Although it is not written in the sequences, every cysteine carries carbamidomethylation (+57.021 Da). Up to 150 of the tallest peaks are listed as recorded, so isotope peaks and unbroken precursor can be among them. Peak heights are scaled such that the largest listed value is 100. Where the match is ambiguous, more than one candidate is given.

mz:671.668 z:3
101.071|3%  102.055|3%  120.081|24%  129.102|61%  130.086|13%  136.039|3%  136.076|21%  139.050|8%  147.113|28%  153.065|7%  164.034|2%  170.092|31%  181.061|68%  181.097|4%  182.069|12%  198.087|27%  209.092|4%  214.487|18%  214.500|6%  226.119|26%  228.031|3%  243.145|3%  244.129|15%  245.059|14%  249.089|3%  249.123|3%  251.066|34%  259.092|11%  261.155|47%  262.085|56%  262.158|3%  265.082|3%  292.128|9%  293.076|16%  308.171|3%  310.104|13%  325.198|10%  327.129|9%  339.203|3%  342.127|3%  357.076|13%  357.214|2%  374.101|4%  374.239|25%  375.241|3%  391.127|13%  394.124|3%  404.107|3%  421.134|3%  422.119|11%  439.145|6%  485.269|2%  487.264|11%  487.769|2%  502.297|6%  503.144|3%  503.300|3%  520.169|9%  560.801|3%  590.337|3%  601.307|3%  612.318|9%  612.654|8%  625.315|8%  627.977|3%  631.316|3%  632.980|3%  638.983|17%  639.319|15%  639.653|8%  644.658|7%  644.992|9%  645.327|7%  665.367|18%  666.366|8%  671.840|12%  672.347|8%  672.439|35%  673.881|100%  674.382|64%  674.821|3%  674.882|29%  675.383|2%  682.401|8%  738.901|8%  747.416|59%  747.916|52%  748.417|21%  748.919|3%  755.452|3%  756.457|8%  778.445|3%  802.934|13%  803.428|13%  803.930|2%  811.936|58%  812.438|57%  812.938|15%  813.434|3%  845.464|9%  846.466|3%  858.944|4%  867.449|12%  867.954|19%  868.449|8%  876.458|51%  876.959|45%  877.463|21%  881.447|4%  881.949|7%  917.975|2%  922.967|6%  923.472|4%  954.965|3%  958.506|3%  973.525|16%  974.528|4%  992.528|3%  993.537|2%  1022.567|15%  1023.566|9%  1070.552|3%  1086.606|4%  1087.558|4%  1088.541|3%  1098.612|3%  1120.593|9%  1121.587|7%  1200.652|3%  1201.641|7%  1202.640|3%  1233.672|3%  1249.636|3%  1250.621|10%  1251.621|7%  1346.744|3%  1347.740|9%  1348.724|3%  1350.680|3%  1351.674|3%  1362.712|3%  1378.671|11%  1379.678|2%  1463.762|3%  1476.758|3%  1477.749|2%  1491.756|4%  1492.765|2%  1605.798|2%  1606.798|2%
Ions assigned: y1 +K 147.113, y2 +N 261.155, y3 +L 374.239, y4 +Q 502.297, y5 +Y 665.367, y6 +L 778.445, y8 +PF 1022.567, y11++ +PAR 673.881, y12++ +F 747.416, y13++ +E 811.936, y14++ +E 876.458, b2 +NM(ox) 262.085, b3 +E 391.127, b4 +E 520.169, b11++ 674.821, y1-H2O 129.102, y1-NH3 130.086, y2-H2O 243.145, y2-NH3 244.129, y3-NH3 357.214, y4-NH3 485.269, y12-NH3++ 738.901, y13-H2O++ 802.934, y14-H2O++ 867.449, b2-CH4SO 198.087, b2-NH3 245.059, b3-CH4SO 327.129, b3-NH3 374.101, b4-NH3 503.144, internal-EE 259.092, internal-YQ 292.128, internal-PAR 325.198, internal-PARPFL 682.401, immonium Q 101.071, immonium E 102.055, immonium F 120.081, immonium Y 136.076, y2 13C 262.158, y3 13C 375.241, y4 13C 503.300, y5 13C 666.366, y11++ 13C 674.382, y11++ 13C2 674.882, y11++ 13C3 675.383, y12++ 13C 747.916, y12++ 13C2 748.417, y12++ 13C3 748.919, y13-H2O++ 13C 803.428, y13-H2O++ 13C2 803.930, y13++ 13C 812.438, y13++ 13C2 812.938, y13++ 13C3 813.434, y14-H2O++ 13C 867.954, y14-H2O++ 13C2 868.449, y14++ 13C 876.959, y14++ 13C2 877.463, y8 13C 1023.566
What it could be:
#1 NM(ox)EEFPARPFLYQLNK, 99%
Elemental formula: C92H137N23O26S
Monoisotopic mass: 2011.9826 Da
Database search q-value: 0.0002
Neutral mass: 2011.982 Da

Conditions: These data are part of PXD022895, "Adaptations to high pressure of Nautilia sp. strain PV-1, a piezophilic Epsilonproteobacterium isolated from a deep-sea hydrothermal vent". Sample from Nautilia sp. PV-1. Digestion of the proteins employed trypsin. Analysis was carried out on Q Exactive HF.